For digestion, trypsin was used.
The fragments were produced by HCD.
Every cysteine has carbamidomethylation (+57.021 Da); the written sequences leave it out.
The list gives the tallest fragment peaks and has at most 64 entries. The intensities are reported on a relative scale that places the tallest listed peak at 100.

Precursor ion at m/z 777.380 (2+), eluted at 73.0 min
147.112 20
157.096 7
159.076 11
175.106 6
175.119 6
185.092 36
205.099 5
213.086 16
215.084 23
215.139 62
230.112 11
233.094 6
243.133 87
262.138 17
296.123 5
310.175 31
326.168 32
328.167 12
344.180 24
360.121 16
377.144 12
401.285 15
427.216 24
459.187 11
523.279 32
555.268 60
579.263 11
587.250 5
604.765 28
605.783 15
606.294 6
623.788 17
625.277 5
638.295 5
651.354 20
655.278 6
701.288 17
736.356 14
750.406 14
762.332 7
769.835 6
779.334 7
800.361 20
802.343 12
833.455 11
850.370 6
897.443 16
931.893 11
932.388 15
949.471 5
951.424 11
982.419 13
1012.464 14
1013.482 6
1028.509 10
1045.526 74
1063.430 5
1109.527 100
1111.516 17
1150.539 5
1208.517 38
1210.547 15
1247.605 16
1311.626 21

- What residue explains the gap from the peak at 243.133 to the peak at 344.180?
  The difference is 101.047, which corresponds to threonine (T), residue mass 101.048.

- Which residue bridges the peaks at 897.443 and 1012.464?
  Observed difference: 115.021. Matching residue: aspartate (D). Residue mass: 115.027.

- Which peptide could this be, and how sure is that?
  1. IETTPDM[Oxidation]VQNVYK 0.99

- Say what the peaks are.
  147.112 y1, 185.092 PD-28 internal, 213.086 PD internal, 215.139 a2, 243.133 b2, 310.175 y2, 326.168 b3-18, 344.180 b3, 360.121 PDM[Oxidation] internal, 427.216 b4-18, 459.187 PDM[Oxidation]V internal, 523.279 y4, 555.268 y9^2, 587.250 PDM[Oxidation]VQ internal, 605.783 y10^2, 651.354 y5, 701.288 PDM[Oxidation]VQN internal, 750.406 y6, 897.443 y7, 1012.464 y8, 1045.526 y9-64, 1109.527 y9, 1311.626 y11
Probable second peptide in the scan: SAAAVDDHGPTTPHMDMQPPTTAEASTEDK, 4+, precursor 777.84. Ions: 159.076 b2, 230.112 b3, 262.138 y2, 579.263 y5, 779.334 y7, 850.370 y8, 951.424 y9